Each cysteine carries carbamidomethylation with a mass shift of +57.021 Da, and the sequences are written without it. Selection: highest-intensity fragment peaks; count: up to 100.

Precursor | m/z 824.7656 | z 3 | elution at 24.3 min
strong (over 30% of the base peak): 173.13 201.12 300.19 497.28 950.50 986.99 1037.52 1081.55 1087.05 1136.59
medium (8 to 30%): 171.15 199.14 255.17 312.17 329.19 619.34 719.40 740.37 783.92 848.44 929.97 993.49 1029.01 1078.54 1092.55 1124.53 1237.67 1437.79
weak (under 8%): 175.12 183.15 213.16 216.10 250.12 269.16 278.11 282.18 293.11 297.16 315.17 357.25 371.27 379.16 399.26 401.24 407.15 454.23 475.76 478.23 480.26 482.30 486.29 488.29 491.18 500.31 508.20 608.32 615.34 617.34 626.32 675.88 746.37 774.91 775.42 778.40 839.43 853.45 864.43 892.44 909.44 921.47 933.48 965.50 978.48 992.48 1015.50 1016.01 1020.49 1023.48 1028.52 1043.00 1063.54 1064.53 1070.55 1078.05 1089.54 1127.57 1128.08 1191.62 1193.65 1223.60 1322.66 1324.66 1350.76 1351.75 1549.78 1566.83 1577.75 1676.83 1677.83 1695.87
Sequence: SIVVTNYEESIK(+28.03)MPINEPAPGR
Match probability: 90%
PTMs: dimethylation on K12
Molecular formula: C109H178N28O35S
Theoretical neutral mass: 2471.2730 Da
Mass error: +0.8 ppm
Bonds covered: 18 of 21
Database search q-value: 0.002
Source protein: 4-hydroxyphenylpyruvate dioxygenase (Hpd, P49429)
Precursor neutral mass: 2471.275 Da
Order not shown by the fragments: S1-I2, P18-A19, P20-G21
Ion assignments: 173.13 a2, 201.12 b2, 1037.52 y18++, 950.50 y9, 300.19 b3, 497.28 y5, 1087.05 y19++, 1081.55 y10, 986.99 y17++, 1136.59 y20++, 929.97 y16++, 1237.67 y11, 848.44 y15++, 783.92 y14++, 171.15 int VV-CO, 719.40 y13++, 740.37 y7, 1029.01 y18-NH3++, 312.17 y3-NH3, 619.34 y11++, 329.19 y3, 1078.54 y19-NH3++, 199.14 int VV, 1437.79 y13, 216.10 int TN, 978.48 y17-NH3++, 399.26 b4, 282.18 b3-H2O, 1128.08 y20-NH3++, 626.32 y6, 1566.83 y14, 1351.75 y12 isotope, 675.88 y12++, 1028.52 b18-NH3++, 480.26 y5-NH3, 175.12 y1, 1350.76 y12, 839.43 y15-H2O++, 853.45 y8, 379.16 int TNY, 1695.87 y15, 475.76 y9++, 933.48 y9-NH3, 371.27 a4, 1078.05 y19-H2O++, 293.11 int YE, 357.25 int SIK(+28.03), 608.32 y6-H2O, 500.31 b5, 278.11 int NY, 250.12 int NY-CO, 486.29 int ESIK(+28.03), 315.17 int VTN, 482.30 b5-H2O, 774.91 y14-H2O++, 508.20 int TNYE, 1127.57 y20-H2O++, 297.16 int VTN-H2O, 478.23 int VTNY, 454.23 int PINE, 213.16 int IV, 1063.54 y10-H2O, 488.29 int SIK(+28.03)M, 407.15 int NYE

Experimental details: The sample under study is from Mus musculus. Experimental condition: strain: C57BL/6; material: liver; health: healthy adult male; extract: tryptic and Lys-C peptides; mix: light and heavy dimethyl-labelled liver digest 1:1. Protein digestion was performed with trypsin. Note that the instrument was Q Exactive.